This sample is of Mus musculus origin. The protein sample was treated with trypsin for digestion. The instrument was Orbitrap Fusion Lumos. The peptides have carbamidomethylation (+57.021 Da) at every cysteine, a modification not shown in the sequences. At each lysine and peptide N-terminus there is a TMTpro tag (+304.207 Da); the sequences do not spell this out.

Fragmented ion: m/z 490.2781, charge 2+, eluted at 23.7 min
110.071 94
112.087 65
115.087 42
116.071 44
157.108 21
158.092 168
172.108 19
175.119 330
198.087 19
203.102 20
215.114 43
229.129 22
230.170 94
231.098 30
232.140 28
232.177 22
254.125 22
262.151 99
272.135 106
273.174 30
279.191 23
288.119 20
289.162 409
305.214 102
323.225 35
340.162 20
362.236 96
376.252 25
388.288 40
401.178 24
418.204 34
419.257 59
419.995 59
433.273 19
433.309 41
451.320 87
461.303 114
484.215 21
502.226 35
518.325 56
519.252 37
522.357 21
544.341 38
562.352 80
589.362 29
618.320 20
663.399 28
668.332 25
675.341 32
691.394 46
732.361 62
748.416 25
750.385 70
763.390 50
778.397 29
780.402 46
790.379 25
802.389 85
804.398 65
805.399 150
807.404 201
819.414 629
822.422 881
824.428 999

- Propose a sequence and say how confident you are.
  GVTEGGR
Probability correct: 99%
Also possible: none

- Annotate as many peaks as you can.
  112.087 = imm. R-NH3, 157.108 = y(1)-H2O, 158.092 = y(1)-NH3, 175.119 = y(1), 215.114 = y(2)-NH3, 232.140 = y(2), 272.135 = y(3)-NH3, 288.119 = internal-TEG, 289.162 = y(3), 305.214 = whole tag, 362.236 = b(1), 401.178 = y(4)-NH3, 418.204 = y(4), 433.309 = a(2), 461.303 = b(2), 502.226 = y(5)-NH3, 519.252 = y(5), 544.341 = b(3)-H2O, 562.352 = b(3), 618.320 = y(6), 663.399 = a(4), 691.394 = b(4), 748.416 = b(5)

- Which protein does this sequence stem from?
  SPATS2-like protein (Spats2l, Q91WJ7), residues 146 to 152.

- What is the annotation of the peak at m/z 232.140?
  Assignment for m/z 232.140: y(2), i.e. the last 2 residues (GR), charge 1+.

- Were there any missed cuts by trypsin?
  None were missed.